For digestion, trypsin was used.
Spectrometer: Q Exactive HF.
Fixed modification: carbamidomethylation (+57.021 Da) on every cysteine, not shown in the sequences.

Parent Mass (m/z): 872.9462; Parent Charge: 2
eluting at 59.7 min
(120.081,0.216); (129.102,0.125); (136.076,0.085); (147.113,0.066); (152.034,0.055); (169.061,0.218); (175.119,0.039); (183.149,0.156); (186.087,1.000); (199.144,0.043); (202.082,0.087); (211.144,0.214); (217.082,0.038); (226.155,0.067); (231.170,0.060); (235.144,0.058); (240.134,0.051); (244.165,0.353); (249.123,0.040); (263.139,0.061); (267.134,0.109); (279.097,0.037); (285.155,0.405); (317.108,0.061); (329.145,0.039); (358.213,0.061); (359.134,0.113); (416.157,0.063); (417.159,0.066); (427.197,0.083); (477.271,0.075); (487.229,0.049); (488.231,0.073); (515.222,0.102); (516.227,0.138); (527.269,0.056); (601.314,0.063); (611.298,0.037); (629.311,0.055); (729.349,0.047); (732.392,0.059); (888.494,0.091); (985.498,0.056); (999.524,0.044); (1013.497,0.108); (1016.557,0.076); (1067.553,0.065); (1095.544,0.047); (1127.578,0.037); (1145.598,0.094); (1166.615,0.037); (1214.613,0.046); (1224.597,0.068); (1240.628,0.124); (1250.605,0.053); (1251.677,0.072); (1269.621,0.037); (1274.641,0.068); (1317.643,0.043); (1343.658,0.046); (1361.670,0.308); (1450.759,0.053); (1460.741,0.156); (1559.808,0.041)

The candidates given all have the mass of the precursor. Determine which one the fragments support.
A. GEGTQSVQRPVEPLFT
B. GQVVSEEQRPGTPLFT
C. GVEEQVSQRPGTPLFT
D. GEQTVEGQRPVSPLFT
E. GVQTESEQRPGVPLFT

GQVVSEEQRPGTPLFT, labeled B. Matches among the b and y ions: 2 for A, 14 for B, 7 for C, 2 for D and 4 for E.

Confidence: 99%
Peak identities:
120.081 → Imm-F
169.061 → b2-17
183.149 → int(PL-28)
186.087 → b2
199.144 → int(VV)
211.144 → int(PL)
217.082 → int(SE)
249.123 → y2-18
267.134 → y2
285.155 → b3
358.213 → int(PLF)
477.271 → y4
629.311 → y11-17^2+
729.349 → b7
732.392 → y7
888.494 → y8
999.524 → y9-17
1013.497 → b9
1016.557 → y9
1127.578 → y10-18
1145.598 → y10
1250.605 → b12-18
1274.641 → y11
1343.658 → y12-18
1361.670 → y12
1460.741 → y13
1559.808 → y14